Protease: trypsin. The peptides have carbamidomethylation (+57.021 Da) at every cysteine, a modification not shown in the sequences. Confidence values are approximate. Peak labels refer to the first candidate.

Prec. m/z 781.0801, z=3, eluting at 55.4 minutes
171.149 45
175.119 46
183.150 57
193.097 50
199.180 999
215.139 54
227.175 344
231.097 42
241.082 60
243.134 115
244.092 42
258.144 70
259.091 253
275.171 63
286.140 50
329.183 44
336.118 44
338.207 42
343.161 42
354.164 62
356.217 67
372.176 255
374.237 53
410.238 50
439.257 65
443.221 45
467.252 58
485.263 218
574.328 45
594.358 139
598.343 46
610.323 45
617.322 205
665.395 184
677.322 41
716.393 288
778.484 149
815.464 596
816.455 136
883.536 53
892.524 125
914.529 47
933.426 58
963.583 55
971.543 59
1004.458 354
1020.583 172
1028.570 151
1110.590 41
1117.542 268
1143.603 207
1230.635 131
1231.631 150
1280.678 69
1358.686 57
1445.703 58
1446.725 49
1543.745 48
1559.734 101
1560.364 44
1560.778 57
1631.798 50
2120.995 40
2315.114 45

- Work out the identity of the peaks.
  199.180 -> a2; 227.175 -> b2; 258.144 -> y2-H2O; 329.183 -> internal-SQL; 338.207 -> b3-H2O; 354.164 -> internal-IEE-H2O; 356.217 -> b3; 372.176 -> internal-IEE; 443.221 -> internal-NSQL; 467.252 -> b4-H2O; 485.263 -> b4; 598.343 -> b5; 933.426 -> y7; 1004.458 -> y8; 1117.542 -> y9; 1230.635 -> y10; 1231.631 -> y10 13C; 1358.686 -> y11; 1445.703 -> y12; 1446.725 -> y12 13C; 1559.734 -> y13

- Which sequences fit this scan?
  1. LIEELIANSQLIANEEEREK 99%